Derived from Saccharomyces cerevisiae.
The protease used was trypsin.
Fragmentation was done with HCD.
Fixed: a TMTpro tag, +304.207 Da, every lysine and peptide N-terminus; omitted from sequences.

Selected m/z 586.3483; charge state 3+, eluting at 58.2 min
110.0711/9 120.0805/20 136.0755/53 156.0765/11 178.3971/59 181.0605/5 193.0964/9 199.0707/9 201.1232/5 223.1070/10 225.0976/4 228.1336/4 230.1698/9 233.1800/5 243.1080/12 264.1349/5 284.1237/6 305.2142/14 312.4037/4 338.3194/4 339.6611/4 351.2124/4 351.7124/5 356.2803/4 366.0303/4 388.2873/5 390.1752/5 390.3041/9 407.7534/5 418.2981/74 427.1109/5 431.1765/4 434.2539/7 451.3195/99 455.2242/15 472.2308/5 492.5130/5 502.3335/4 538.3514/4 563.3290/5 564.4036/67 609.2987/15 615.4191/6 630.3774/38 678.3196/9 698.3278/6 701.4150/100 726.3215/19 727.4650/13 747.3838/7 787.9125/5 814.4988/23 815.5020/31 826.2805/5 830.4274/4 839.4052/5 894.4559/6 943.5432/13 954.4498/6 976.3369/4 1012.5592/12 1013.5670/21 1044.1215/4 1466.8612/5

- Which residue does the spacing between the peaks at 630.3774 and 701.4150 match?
  Observed 71.0376, residue mass 71.0371, matched to alanine (A).

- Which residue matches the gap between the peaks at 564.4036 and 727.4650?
  They sit 163.0614 apart, and that matches tyrosine (Y) (residue mass 163.0633).

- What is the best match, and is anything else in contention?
  1. IPDAIESYIK - 99%

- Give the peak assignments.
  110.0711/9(?) 120.0805/20(?) 136.0755/53(immonium Y) 156.0765/11(?) 178.3971/59(?) 181.0605/5(?) 193.0964/9(?) 199.0707/9(?) 201.1232/5(?) 223.1070/10(?) 225.0976/4(?) 228.1336/4(?) 230.1698/9(?) 233.1800/5(?) 243.1080/12(?) 264.1349/5(?) 284.1237/6(internal PDA) 305.2142/14(cleaved tag) 312.4037/4(?) 338.3194/4(?) 339.6611/4(?) 351.2124/4(?) 351.7124/5(?) 356.2803/4(?) 366.0303/4(?) 388.2873/5(?) 390.1752/5(?) 390.3041/9(a1+) 407.7534/5(y4++) 418.2981/74(b1+) 427.1109/5(?) 431.1765/4(?) 434.2539/7(?) 451.3195/99(y1+) 455.2242/15(?) 472.2308/5(?) 492.5130/5(?) 502.3335/4(?) 538.3514/4(?) 563.3290/5(?) 564.4036/67(y2+) 609.2987/15(?) 615.4191/6(?) 630.3774/38(b3+) 678.3196/9(?) 698.3278/6(?) 701.4150/100(b4+) 726.3215/19(?) 727.4650/13(y3+) 747.3838/7(?) 787.9125/5(?) 814.4988/23(b5+) 815.5020/31(?) 826.2805/5(?) 830.4274/4(?) 839.4052/5(?) 894.4559/6(?) 943.5432/13(b6+) 954.4498/6(?) 976.3369/4(?) 1012.5592/12(b7-H2O+) 1013.5670/21(?) 1044.1215/4(?) 1466.8612/5(?)

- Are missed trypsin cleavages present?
  Missed cleavages: none.